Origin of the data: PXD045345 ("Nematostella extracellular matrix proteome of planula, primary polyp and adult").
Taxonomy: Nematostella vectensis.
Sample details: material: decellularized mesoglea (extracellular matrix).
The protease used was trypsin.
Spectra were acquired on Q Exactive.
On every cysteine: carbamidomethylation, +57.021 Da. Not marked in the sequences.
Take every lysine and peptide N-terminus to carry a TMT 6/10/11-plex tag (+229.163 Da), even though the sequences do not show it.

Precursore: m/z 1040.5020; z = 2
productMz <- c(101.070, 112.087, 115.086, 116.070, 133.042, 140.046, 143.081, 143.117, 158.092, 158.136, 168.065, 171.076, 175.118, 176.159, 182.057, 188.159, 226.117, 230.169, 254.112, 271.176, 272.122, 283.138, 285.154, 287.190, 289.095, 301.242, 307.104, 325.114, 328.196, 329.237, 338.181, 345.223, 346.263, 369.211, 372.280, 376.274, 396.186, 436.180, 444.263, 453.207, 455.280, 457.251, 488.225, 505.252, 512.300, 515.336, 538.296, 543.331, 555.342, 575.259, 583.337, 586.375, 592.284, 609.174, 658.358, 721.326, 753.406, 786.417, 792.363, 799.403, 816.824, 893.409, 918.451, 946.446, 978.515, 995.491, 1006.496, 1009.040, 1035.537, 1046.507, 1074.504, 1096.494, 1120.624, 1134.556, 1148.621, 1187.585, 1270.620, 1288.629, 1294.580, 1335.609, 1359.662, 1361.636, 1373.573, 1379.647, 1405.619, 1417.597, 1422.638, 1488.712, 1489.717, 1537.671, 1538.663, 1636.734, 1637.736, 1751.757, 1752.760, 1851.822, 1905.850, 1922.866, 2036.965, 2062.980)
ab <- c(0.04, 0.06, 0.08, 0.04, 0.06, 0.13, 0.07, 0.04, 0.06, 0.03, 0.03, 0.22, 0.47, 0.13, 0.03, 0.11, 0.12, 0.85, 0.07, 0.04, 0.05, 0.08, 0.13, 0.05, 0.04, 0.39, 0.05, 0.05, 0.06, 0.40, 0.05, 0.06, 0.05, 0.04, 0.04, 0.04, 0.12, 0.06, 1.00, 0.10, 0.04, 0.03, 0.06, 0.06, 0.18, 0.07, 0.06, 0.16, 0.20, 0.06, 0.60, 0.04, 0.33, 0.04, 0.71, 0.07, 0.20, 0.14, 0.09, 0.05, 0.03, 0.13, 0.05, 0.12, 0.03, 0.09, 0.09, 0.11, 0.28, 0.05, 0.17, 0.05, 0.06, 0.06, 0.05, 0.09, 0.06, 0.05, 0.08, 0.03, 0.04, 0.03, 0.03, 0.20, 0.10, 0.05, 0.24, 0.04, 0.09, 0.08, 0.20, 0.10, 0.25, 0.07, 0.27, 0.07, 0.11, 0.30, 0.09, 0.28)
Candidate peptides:
#1 VDVDQCQLTAESCGIR: 99%
Calculated monoisotopic mass: 2078.9928 Da | Precursor mass error: -1.6 ppm | Bonds covered: 14 of 15 | Protein match: Thioredoxin domain-containing protein (NEMVEDRAFT_v1g129806, A7SSF5) | Precursor neutral mass: 2078.989 Da
Peak identities: 101.070 is imm. Q, 112.087 is imm. R-NH3, 133.042 is imm. C(cam), 158.092 is y1-NH3, 175.118 is y1, 230.169 is tag ion, 271.176 is y2-NH3, 289.095 is QC internal, 301.242 is a1, 328.196 is y3-NH3, 329.237 is b1, 345.223 is y3, 444.263 is b2, 488.225 is y4-NH3, 505.252 is y4, 515.336 is a3, 543.331 is b3, 575.259 is y5-NH3, 592.284 is y5, 658.358 is b4, 721.326 is y6, 786.417 is b5, 792.363 is y7, 893.409 is y8, 918.451 is a6, 946.446 is b6, 1006.496 is y9, 1046.507 is a7, 1074.504 is b7, 1134.556 is y10, 1187.585 is b8, 1270.620 is b9-H2O, 1288.629 is b9, 1294.580 is y11, 1359.662 is b10, 1405.619 is y12-NH3, 1422.638 is y12, 1488.712 is b11, 1537.671 is y13, 1636.734 is y14, 1751.757 is y15